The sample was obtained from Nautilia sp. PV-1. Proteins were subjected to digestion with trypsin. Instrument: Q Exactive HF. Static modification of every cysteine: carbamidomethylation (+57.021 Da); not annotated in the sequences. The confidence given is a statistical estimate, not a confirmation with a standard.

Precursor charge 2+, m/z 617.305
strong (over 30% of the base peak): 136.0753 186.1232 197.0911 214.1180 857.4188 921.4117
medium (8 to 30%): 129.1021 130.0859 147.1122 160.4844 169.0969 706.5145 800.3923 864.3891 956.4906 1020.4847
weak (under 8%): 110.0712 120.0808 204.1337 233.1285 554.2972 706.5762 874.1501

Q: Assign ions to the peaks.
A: {"214.1180": "b2", "921.4117": "y7", "136.0753": "imm(Y)", "197.0911": "b2-NH3", "857.4188": "y7-CH4SO", "186.1232": "a2", "129.1021": "y1-H2O", "1020.4847": "y8", "147.1122": "y1", "130.0859": "y1-NH3", "956.4906": "y8-CH4SO", "800.3923": "y6-CH4SO", "864.3891": "y6", "554.2972": "y4"}

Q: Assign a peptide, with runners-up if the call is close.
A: VNVGYM(ox)YMLK
Match confidence: 95%